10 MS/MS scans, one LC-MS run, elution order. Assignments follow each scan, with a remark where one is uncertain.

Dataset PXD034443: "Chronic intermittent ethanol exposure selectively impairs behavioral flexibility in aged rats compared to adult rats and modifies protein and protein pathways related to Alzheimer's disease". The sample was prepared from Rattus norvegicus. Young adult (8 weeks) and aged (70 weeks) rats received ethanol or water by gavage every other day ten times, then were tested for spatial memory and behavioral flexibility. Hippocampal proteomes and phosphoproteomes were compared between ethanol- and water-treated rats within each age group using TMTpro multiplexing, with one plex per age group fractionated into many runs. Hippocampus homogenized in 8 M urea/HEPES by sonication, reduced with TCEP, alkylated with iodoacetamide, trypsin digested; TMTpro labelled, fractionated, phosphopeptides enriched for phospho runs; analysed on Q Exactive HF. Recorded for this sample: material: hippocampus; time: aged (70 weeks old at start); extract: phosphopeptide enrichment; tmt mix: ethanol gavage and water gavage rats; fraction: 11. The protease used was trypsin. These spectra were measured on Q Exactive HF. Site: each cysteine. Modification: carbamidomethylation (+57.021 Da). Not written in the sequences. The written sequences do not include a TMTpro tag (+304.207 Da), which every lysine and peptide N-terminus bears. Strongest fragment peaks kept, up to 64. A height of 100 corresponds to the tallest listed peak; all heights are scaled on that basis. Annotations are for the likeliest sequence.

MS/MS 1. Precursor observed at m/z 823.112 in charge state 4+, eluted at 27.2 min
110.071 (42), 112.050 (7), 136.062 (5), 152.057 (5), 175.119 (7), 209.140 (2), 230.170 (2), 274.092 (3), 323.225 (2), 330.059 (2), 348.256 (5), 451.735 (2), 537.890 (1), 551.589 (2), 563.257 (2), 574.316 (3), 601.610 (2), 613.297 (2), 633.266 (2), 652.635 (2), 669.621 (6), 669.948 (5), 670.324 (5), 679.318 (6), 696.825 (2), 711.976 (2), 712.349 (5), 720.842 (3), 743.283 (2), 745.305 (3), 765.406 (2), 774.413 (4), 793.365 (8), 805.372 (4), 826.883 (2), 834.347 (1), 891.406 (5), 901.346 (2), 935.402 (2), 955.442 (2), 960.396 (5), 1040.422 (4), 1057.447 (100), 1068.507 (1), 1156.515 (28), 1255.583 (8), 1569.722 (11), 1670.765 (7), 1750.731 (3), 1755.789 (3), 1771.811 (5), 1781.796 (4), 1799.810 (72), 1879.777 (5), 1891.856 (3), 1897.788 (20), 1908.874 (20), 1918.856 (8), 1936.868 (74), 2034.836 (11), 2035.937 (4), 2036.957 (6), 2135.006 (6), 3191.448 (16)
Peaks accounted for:
175.119,y1 +R
745.305,y6
960.396,y8 +SQ
1057.447,y9 +P
1156.515,y10 +V
1255.583,y11 +V
696.825,y12²⁺ +H
834.347,b12²⁺
1897.788,b14 +TE
633.266,b14³⁺
2034.836,b15 +H
711.976,b16³⁺ +V
1040.422,y9-NH3
574.316,b3-H3PO4
451.735,b6-H3PO4²⁺
613.297,b9-H3PO4²⁺
720.842,b11-H3PO4²⁺
1569.722,b12-H3PO4
1670.765,b13-H3PO4
1750.731,b13-H2O
1799.810,b14-H3PO4
1879.777,b14-H2O
1936.868,b15-H3PO4
2035.937,b16-H3PO4
2135.006,b17-H3PO4
348.256,a1
110.071,immonium H
2036.957,b16-H3PO4 13C
Peptide call: AES[Phospho]GRN[Deamidated]HGESQETEHVVPSQSECHGR (90%)
Modifications: phosphorylation on S3 and deamidation on N6
Matched intensity: 74%
Cleavages seen: 8 of 25
Stretches of unproven order: A1-E12, T13-E14, S19-Q20, S21-G25

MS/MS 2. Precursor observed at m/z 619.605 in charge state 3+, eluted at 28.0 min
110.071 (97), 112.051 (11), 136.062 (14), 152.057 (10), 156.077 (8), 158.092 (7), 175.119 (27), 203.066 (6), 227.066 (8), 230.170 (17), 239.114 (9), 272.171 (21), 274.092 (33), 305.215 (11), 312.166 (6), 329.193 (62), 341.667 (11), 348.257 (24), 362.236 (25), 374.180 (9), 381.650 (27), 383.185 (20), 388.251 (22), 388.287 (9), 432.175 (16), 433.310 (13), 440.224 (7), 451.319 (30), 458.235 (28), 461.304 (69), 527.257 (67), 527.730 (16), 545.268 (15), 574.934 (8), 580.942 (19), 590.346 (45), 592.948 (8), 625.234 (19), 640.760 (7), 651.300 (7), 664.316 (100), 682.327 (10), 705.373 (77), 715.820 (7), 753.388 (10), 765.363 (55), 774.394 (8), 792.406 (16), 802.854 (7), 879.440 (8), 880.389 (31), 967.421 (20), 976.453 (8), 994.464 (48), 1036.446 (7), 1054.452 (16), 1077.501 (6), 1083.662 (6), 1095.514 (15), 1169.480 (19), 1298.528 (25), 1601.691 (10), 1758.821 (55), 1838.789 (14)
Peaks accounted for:
175.119,y1 +R
272.171,y2 +P
329.193,y3 +G
458.235,y4 +E
545.268,y5 +S
682.327,y6 +H
341.667,y6²⁺
432.175,y7²⁺ +T[Phospho]
362.236,b1 +G
461.304,b2 +V
590.346,b3 +E
705.373,b4 +D
792.406,b5 +S
879.440,b6 +S
994.464,b7 +N[Deamidated]
158.092,y1-NH3
312.166,y3-NH3
440.224,y4-H2O
527.257,y5-H2O
664.316,y6-H2O
765.363,y7-H3PO4
383.185,y7-H3PO4²⁺
880.389,y8-H3PO4
967.421,y9-H3PO4
1054.452,y10-H3PO4
527.730,y10-H3PO4²⁺
1169.480,y11-H3PO4
1298.528,y12-H3PO4
774.394,b5-H2O
976.453,b7-H2O
1077.501,b8-H3PO4
651.300,b10-H3PO4²⁺
715.820,b11-H3PO4²⁺
433.310,a2
203.066,internal DS
110.071,immonium H
305.215,whole tag
Peptide call: GVEDSSN[Deamidated]T[Phospho]HSEGPR (90%)
Modifications: deamidation on N7 and phosphorylation on T8
Matched intensity: 71%
Cleavages seen: 13 of 13
Protein's organism: Rattus norvegicus
Stretches of unproven order: none

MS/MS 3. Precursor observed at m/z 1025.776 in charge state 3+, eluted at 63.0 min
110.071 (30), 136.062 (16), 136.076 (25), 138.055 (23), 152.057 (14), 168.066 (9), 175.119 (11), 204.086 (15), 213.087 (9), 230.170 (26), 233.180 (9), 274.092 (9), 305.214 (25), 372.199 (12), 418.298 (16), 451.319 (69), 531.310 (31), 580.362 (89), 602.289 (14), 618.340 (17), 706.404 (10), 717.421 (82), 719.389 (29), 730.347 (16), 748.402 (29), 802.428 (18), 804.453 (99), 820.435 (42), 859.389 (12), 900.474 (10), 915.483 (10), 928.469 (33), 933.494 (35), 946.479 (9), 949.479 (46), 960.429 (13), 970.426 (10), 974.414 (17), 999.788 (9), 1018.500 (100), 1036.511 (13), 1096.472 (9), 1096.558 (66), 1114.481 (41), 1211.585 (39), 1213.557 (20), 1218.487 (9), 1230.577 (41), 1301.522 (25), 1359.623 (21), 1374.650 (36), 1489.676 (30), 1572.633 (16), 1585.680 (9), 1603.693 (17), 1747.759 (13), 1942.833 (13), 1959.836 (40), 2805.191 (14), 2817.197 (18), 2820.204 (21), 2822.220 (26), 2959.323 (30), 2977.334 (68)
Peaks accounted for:
451.319,y1 +K
580.362,y2 +E
717.421,y3 +H
804.453,y4 +S
933.494,y5 +E
1096.558,y6 +Y
1211.585,y7 +D
1374.650,y8 +Y
1489.676,y9 +D
1747.759,y11 +EE
1959.836,y13 +PD
531.310,b2 +PE
618.340,b3 +S
719.389,b4 +T
820.435,b5 +T
949.479,b6 +E
915.483,y5-H2O
802.428,b5-H2O
1018.500,b7-H3PO4
1230.577,b9-H3PO4
1359.623,b10-H3PO4
1603.693,b12-H3PO4
213.087,internal PD
110.071,immonium H
136.076,immonium Y
305.214,whole tag
Peptide call: PESTTES[Phospho]PDEEDYDYESHEK (99%)
Modifications: phosphorylation on S7
Matched intensity: 61%
Cleavages seen: 16 of 19
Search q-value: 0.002
Protein's organism: Rattus norvegicus
Stretches of unproven order: P1-E2, P8-D9

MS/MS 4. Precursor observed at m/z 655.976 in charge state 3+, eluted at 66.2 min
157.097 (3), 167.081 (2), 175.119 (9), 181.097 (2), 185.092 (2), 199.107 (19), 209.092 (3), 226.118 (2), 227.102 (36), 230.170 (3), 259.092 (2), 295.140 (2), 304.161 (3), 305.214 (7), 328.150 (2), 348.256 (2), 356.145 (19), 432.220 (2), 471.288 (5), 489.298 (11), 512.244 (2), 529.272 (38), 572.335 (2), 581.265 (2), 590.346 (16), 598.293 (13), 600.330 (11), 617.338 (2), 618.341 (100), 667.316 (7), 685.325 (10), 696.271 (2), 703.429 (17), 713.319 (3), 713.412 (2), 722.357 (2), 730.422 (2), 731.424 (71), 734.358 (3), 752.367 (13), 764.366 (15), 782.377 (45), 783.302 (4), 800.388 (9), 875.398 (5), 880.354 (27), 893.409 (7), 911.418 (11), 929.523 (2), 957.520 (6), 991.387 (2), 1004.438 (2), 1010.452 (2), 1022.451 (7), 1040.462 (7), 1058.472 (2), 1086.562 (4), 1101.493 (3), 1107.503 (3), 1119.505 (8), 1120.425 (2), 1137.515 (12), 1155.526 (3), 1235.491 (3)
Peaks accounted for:
175.119,y1 +R
304.161,y2 +E
432.220,y3 +Q
529.272,y4 +P
696.271,y5 +S[Phospho]
783.302,y6 +S
880.354,y7 +P
1235.491,y10 +PEE
489.298,b2 +PS
618.341,b3 +E
731.424,b4 +L
957.520,b6 +PE
1086.562,b7 +E
512.244,y4-NH3
598.293,y5-H3PO4
685.325,y6-H3PO4
782.377,y7-H3PO4
911.418,y8-H3PO4
991.387,y8-H2O
1040.462,y9-H3PO4
1120.425,y9-H2O
1137.515,y10-H3PO4
471.288,b2-H2O
600.330,b3-H2O
713.412,b4-H2O
590.346,a3
703.429,a4
929.523,a6
157.097,internal PS-CO
167.081,internal PS-H2O
185.092,internal PS
199.107,internal PE-CO
209.092,internal PE-H2O
226.118,internal PQ
227.102,internal PE
259.092,internal EE
356.145,internal PEE
305.214,whole tag
Peptide call: PSELPEEPSS[Phospho]PQER (99%)
Modifications: phosphorylation on S10
Matched intensity: 82%
Cleavages seen: 11 of 13
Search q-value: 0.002
Protein's organism: Rattus norvegicus
Termini: one end was not made by the enzyme
Stretches of unproven order: P1-S2, P5-E6

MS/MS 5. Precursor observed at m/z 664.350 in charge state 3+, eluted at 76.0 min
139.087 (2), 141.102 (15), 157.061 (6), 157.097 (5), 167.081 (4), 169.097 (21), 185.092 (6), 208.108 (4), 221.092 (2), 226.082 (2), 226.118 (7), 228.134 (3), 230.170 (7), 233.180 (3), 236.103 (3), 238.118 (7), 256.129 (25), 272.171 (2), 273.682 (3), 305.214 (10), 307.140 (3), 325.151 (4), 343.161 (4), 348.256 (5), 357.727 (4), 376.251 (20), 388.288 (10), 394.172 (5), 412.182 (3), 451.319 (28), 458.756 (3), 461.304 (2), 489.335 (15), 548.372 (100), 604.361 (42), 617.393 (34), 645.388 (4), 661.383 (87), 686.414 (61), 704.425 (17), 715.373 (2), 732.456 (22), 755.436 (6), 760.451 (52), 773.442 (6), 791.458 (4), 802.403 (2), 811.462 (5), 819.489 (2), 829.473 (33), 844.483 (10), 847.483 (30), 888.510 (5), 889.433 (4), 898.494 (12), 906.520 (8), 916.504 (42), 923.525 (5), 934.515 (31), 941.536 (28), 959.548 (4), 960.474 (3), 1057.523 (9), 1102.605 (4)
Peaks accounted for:
451.319,y1 +K
548.372,y2 +P
715.373,y3 +S[Phospho]
802.403,y4 +S
889.433,y5 +S
960.474,y6 +A
1057.523,y7 +P
376.251,b1 +A
489.335,b2 +L
604.361,b3 +N[Deamidated]
661.383,b4 +G
760.451,b5 +V
847.483,b6 +S
934.515,b7 +S
1102.605,b9 +PA
617.393,y3-H3PO4
704.425,y4-H3PO4
791.458,y5-H3PO4
959.548,y7-H3PO4
829.473,b6-H2O
916.504,b7-H2O
348.256,a1
732.456,a5
819.489,a6
906.520,a7
141.102,internal PA-CO
157.097,internal GV
167.081,internal SP-H2O
169.097,internal PA
185.092,internal SP
238.118,internal SPA-H2O
256.129,internal SPA
343.161,internal SSPA
305.214,whole tag
Peptide call: ALN[Deamidated]GVSSPASSS[Phospho]PK (90%)
Modifications: deamidation on N3 and phosphorylation on S12
Matched intensity: 76%
Cleavages seen: 13 of 13
Protein's organism: Rattus norvegicus
Stretches of unproven order: none

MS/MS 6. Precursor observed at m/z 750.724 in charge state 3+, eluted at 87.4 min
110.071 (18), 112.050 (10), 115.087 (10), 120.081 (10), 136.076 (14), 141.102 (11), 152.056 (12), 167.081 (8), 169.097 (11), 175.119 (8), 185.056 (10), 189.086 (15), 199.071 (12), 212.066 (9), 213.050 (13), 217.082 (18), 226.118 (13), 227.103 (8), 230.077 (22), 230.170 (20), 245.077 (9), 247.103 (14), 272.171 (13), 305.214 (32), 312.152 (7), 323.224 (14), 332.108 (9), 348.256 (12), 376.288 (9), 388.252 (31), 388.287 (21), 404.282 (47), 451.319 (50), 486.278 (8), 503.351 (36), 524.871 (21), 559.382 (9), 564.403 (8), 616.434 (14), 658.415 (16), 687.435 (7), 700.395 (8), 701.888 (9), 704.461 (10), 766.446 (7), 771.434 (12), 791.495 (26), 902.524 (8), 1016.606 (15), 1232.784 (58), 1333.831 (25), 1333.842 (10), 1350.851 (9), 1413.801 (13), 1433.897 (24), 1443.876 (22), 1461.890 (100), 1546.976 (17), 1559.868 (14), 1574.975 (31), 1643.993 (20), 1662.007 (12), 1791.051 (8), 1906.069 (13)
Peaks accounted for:
247.103,y2 +NN
404.282,b1 +V
503.351,b2 +V
616.434,b3 +L
524.871,b4²⁺ +K
1559.868,b8
230.077,y2-NH3
559.382,b5-H3PO4²⁺
1232.784,b6-H3PO4
1333.831,b7-H3PO4
1413.801,b7-H2O
1461.890,b8-H3PO4
771.434,b8-H2O²⁺
1574.975,b9-H3PO4
1662.007,b10-H3PO4
1791.051,b11-H3PO4
1906.069,b12-H3PO4
376.288,a1
189.086,internal DT-CO
199.071,internal DT-H2O
217.082,internal DT
245.077,internal ED
332.108,internal SED
305.214,whole tag
Peptide call: VVLKS[Phospho]DTQLSEDNN (99%)
Modifications: phosphorylation on S5
Matched intensity: 50%
Cleavages seen: 6 of 13
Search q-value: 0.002
Protein's organism: Rattus norvegicus
Termini: one end was not made by the enzyme
Stretches of unproven order: S5-Q8, L9-D12

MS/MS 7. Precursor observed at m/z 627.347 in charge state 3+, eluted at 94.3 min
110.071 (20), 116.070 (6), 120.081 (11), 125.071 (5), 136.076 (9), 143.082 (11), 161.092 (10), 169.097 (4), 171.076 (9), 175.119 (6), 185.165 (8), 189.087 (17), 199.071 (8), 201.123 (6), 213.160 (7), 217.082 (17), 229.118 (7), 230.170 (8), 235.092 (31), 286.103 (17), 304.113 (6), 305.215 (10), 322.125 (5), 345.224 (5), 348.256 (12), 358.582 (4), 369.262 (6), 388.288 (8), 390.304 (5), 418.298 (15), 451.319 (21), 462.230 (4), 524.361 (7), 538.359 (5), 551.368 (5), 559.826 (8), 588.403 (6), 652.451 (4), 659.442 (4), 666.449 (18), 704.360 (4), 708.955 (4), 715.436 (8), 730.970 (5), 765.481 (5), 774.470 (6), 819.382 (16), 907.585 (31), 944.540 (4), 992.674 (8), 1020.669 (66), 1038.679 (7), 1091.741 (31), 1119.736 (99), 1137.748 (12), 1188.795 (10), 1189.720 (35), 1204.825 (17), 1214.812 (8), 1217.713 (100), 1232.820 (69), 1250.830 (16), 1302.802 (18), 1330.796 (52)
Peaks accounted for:
235.092,y2 +TD
322.125,y3 +S
369.262,b1²⁺ +K
559.826,b4²⁺ +TS[Phospho]L
1217.713,b5 +V
1330.796,b6 +I
715.436,b7²⁺ +V
217.082,y2-H2O
304.113,y3-H2O
907.585,b3-H3PO4
1020.669,b4-H3PO4
1119.736,b5-H3PO4
1232.820,b6-H3PO4
666.449,b7-H3PO4²⁺
730.970,b8-H3PO4²⁺
1189.720,a5
1302.802,a6
161.092,internal ST-CO
171.076,internal ST-H2O
185.165,internal LV-CO
189.087,internal ST
201.123,internal VE-CO
213.160,internal LV
229.118,internal VE
305.215,whole tag
Peptide call: KTS[Phospho]LVIVESTD (75%) / KT[Phospho]SLVIVESTD (20%)
The doubt is over which residue is modified.

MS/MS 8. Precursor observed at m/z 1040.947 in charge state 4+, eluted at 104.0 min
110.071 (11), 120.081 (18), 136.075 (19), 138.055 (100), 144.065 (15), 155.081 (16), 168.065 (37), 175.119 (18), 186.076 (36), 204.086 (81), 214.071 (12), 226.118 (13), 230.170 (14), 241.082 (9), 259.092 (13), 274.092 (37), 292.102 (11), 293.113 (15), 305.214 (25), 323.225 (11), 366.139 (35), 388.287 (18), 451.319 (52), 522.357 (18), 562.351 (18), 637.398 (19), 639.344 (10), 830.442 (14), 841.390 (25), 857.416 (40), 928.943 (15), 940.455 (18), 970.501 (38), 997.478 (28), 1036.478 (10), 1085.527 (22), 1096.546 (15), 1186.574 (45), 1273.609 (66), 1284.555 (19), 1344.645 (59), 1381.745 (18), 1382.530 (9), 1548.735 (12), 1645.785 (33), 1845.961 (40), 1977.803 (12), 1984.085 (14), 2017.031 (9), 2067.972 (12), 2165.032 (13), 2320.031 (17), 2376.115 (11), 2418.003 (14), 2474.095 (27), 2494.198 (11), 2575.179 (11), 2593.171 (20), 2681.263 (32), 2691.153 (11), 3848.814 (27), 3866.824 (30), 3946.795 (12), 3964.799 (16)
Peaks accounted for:
175.119,y1 +R
639.344,y5
857.416,y7 +SM
970.501,y8 +I
1085.527,y9 +D
1186.574,y10 +T
1273.609,y11 +S
1344.645,y12 +A
1548.735,y14 +GF
1645.785,y15 +P
928.943,y18²⁺ +PGG
2067.972,y21 +PGG
2681.263,y27
841.390,b5-H3PO4
1382.530,b10-H3PO4
2418.003,b22-H3PO4
120.081,immonium F
136.075,immonium Y
305.214,whole tag
Peptide call: S[Phospho]S[Phospho]SRGSSEAS[Phospho]PSRDASPGGPGGPGFASTDISMYTLSR (30%) / S[Phospho]SS[Phospho]RGSSEAS[Phospho]PSRDASPGGPGGPGFASTDISMYTLSR (25%) / S[Phospho]S[Phospho]SRGSS[Phospho]EASPSRDASPGGPGGPGFASTDISMYTLSR (5%) / other (40%)
The doubt is over which residue is modified.

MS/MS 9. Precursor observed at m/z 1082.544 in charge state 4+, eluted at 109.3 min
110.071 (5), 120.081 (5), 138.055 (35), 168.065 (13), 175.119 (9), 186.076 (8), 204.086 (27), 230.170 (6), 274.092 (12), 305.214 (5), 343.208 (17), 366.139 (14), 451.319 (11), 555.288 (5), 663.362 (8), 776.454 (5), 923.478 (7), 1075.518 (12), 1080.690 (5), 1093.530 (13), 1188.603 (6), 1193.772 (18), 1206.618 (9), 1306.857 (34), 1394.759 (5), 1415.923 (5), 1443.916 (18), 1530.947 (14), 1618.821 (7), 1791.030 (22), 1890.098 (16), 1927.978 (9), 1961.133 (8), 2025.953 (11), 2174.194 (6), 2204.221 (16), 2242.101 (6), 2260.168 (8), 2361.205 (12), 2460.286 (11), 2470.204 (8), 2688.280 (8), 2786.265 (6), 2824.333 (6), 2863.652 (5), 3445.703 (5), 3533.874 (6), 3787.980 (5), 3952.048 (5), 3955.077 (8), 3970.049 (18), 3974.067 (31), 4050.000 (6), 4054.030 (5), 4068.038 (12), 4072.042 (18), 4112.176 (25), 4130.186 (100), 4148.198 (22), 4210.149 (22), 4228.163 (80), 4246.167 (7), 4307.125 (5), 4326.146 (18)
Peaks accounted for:
175.119,y1 +R
343.208,y3 +PA
1080.690,b4
1193.772,b5 +L
1306.857,b6 +L
1443.916,b7 +H
1530.947,b8 +S
1791.030,b10 +ME
1890.098,b11 +V
1961.133,b12 +A
2204.221,b14 +QN[Deamidated]
2863.652,b18
2025.953,y18-H3PO4
2786.265,y25-H3PO4
1415.923,a7
110.071,immonium H
305.214,whole tag
Peptide call: KLETLLHSMEVAQN[Deamidated]GVAKEEGT[Phospho]GESAGGS[Phospho]PAR (85%) / other (15%)
Modifications: deamidation on N14, phosphorylation on T22 and phosphorylation on S29
Matched intensity: 24%
Cleavages seen: 12 of 31
Protein's organism: Rattus norvegicus
Stretches of unproven order: K1-T4, M9-E10, Q13-N14, G15-K18, E19-S29, P30-A31

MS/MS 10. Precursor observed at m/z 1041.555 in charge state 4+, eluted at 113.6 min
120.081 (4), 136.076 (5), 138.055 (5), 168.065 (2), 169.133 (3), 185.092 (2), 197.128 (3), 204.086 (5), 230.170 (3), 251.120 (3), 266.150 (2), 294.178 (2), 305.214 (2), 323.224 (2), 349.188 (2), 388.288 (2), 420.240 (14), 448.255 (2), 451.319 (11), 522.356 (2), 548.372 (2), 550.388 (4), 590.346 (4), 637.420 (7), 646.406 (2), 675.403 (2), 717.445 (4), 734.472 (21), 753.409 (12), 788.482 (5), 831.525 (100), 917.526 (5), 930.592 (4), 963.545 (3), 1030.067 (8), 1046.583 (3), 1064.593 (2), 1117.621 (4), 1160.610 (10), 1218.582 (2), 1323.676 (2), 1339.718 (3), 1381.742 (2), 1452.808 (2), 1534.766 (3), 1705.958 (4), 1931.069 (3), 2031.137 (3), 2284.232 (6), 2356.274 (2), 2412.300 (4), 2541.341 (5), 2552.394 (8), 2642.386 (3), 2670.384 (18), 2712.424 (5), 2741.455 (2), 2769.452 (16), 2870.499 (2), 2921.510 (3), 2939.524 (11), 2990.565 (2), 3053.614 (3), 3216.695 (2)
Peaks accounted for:
451.319,y1 +K
550.388,y2 +V
637.420,y3 +S
734.472,y4 +P
831.525,y5 +P
930.592,y6 +V
420.240,b1 +N[Deamidated]
590.346,b3 +GI
753.409,b4 +Y
963.545,b6 +PL
1064.593,b7 +T
1339.718,b10 +AFG
1452.808,b11 +L
1705.958,b13 +PR
1931.069,b15 +PQ
1030.067,b16²⁺ +Q
2284.232,b18 +PQ
2412.300,b19 +Q
2541.341,b20 +E
2670.384,b21 +E
2769.452,b22 +V
717.445,y4-NH3
1046.583,b7-H2O
1117.621,b8-H2O
2939.524,b24-H3PO4
2642.386,a21
2741.455,a22
169.133,internal PV-CO
185.092,internal SP
197.128,internal PV
120.081,immonium F
136.076,immonium Y
305.214,whole tag
Peptide call: N[Deamidated]GIYPLTAFGLPRPQQPQQEEVT[Phospho]SPVVPPSVK (90%)
Modifications: deamidation on N1 and phosphorylation on T23
Matched intensity: 75%
Cleavages seen: 21 of 31
Protein's organism: Rattus norvegicus
Stretches of unproven order: G2-I3, P5-L6, A8-G10, P12-R13, P14-Q15, P17-Q18, T23-V26